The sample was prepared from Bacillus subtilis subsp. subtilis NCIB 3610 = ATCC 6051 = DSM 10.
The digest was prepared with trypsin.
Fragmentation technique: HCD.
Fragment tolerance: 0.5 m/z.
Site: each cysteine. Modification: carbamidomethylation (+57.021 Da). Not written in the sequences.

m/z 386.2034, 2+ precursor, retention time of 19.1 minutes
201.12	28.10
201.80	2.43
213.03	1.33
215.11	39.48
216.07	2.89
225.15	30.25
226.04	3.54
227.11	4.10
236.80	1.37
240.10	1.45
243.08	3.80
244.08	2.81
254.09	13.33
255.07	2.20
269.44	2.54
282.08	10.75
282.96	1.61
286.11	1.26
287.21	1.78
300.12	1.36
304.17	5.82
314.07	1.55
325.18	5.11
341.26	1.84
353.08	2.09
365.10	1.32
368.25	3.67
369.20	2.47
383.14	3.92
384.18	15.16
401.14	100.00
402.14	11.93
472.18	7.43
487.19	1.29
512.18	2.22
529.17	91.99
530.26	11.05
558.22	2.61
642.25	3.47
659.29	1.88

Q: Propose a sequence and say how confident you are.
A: ELGAPER
Chance of being right: 99%

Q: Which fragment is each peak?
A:
304.17: y2
401.14: y3
472.18: y4
529.17: y5
642.25: y6
243.08: b2
383.14: y3-H2O
384.18: y3-NH3
512.18: y5-NH3
225.15: b2-H2O
282.08: b3-H2O
353.08: b4-H2O
215.11: a2
402.14: y3 M+1
530.26: y5 M+1

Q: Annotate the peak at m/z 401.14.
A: What appears at m/z 401.14 is y3, namely the last 3 residues (PER), charge 1+.

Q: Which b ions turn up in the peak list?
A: b2.

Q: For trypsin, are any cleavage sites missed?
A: Zero.

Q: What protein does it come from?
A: NH(3)-dependent NAD(+) synthetase (nadE, P08164), residues 196 to 202.